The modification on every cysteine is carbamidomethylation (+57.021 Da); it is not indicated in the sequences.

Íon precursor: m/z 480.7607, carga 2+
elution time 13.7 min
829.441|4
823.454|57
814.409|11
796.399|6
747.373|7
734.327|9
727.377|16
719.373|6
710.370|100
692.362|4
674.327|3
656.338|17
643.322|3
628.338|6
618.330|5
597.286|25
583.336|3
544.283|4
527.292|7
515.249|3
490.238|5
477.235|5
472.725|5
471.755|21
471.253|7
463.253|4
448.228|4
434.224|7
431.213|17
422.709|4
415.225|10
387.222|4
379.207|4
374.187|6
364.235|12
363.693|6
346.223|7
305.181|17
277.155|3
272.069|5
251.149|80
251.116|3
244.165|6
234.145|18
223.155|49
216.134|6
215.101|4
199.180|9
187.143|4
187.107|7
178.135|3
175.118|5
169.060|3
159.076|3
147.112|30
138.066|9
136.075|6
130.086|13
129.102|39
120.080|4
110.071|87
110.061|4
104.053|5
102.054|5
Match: HLLYAESK, probability 0.40; HLYLAESK, probability 0.25; HLYLEASK, probability 0.05; none of these, probability 0.30
Neutral mass: 959.507 Da
What each peak is for the leading candidate: imm(E) (102.054); imm(H) (110.071); y1-H2O+ (129.102); y1-NH3+ (130.086); imm(Y) (136.075); y1+ (147.112); y2-H2O+ (216.134); a2+ (223.155); y2+ (234.145); b2+ (251.149); int(LY) (277.155); b3-H2O+ (346.223); b3+ (364.235); y4+ (434.224); p-H2O++ (471.755); int(LYAE) (477.235); b4+ (527.292); y5+ (597.286); y6-H2O+ (692.362); y6+ (710.370); b6+ (727.377); b7-H2O+ (796.399); b7+ (814.409); y7+ (823.454)

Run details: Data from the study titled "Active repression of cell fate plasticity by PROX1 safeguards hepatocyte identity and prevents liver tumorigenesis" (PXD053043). The sample derives from Mus musculus. Experimental condition: strain: C57BL/6N; extract: nuclear lysate immunoprecipitation. Enzymatic digestion was performed using trypsin. The mass spectrometer used was Orbitrap Exploris 480, with HCD as the fragmentation method.